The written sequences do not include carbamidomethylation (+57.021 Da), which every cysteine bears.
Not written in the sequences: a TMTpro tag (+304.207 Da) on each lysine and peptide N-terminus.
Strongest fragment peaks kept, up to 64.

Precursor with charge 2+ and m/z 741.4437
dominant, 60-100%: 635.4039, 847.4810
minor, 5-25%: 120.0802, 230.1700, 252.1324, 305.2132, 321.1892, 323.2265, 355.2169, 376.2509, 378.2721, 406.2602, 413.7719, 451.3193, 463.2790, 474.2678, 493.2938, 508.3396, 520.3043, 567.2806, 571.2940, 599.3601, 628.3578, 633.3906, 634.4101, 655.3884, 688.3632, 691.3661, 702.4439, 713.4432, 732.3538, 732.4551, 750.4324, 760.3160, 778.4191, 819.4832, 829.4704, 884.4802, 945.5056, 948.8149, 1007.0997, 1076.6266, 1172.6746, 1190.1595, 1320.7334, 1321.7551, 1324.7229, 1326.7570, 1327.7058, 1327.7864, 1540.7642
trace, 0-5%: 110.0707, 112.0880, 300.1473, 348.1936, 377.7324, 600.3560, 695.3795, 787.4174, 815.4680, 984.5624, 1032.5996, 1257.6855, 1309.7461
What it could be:
1. TGGIVDPSK	0.99
Formula: C53[13C]14H114N12[15N]4O20; Matched intensity: 48%; Bonds covered: 7 of 8; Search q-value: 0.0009; Protein: Plectin (PLEC, Q15149); Neutral mass: 1480.873 Da; Specificity: one end was not made by the enzyme
Fragment ions:
ion	m/z
whole tag	305.2132
a1	378.2721
b1	406.2602
y1	451.3193
b2	463.2790
b3	520.3043
b4	633.3906
y3	635.4039
b5	732.4551
y4	750.4324
a6	819.4832
b6-H2O	829.4704
b6	847.4810
y8	1076.6266

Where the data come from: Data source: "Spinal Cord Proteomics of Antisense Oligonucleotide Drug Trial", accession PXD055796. Sample from Homo sapiens. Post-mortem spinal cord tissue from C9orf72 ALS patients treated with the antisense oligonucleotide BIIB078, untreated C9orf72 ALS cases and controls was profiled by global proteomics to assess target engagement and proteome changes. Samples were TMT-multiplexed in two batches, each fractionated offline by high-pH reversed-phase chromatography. Sample conditions: run type: fraction series; material: spinal cord tissue; extract: high-pH reversed-phase peptide fraction; fraction: 87. The proteins were cleaved with trypsin. The fragmentation method was HCD, and the measurements were made on Orbitrap Astral.